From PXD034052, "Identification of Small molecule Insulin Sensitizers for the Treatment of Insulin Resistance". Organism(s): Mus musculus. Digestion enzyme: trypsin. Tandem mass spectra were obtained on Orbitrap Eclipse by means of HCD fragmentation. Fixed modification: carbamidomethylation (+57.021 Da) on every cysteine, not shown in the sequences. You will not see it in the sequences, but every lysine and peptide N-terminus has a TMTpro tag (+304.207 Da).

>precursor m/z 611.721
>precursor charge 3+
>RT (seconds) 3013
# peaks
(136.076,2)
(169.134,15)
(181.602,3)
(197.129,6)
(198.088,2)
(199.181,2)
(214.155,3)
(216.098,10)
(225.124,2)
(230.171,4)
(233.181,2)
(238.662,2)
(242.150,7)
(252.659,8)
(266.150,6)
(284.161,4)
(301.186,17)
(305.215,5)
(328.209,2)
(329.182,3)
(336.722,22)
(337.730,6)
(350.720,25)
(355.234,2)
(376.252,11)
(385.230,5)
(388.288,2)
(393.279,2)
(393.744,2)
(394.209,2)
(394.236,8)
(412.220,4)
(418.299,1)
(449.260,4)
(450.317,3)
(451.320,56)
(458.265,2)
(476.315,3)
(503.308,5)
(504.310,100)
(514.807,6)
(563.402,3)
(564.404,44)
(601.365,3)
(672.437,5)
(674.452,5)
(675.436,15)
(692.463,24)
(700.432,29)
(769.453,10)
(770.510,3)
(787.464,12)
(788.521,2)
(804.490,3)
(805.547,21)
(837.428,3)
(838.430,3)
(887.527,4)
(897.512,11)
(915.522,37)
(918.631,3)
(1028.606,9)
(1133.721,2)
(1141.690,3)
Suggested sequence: AQPVSQILQLK, 99%
Modified residues: only the fixed ones | Calculated monoisotopic mass: 1832.1381 Da | Share of listed intensity explained: 75% | Backbone bonds with an ion: 10 of 10 | Protein match: Ectonucleotide pyrophosphatase/phosphodiesterase family member 3 (Enpp3, Q6DYE8) | Residues: 854-864 | Organism: Mus musculus | Order not shown by the fragments: none
Interpreted peaks: 504.310 is b2+, 451.320 is y1+, 564.404 is y2+, 915.522 is b6+, 700.432 is b4+, 692.463 is y3+, 805.547 is y4+, 675.436 is y3-NH3+, 169.134 is internal PV-CO, 787.464 is b5+, 897.512 is b6-H2O+, 376.252 is b1+, 216.098 is internal SQ, 769.453 is b5-H2O+, 1028.606 is b7+, 242.150 is internal QI, 266.150 is internal PVS-H2O, 197.129 is internal PV, 672.437 is a4+, 305.215 is cleaved tag, 674.452 is y3-H2O+, 284.161 is internal PVS, 887.527 is a6+, 412.220 is internal QPVS, 214.155 is internal QI-CO, 918.631 is y5+, 476.315 is a2+, 601.365 is b3+, 329.182 is internal SQI, 1141.690 is b8+, 355.234 is internal QIL, 1133.721 is y7+, 788.521 is y4-NH3+, 198.088 is internal SQ-H2O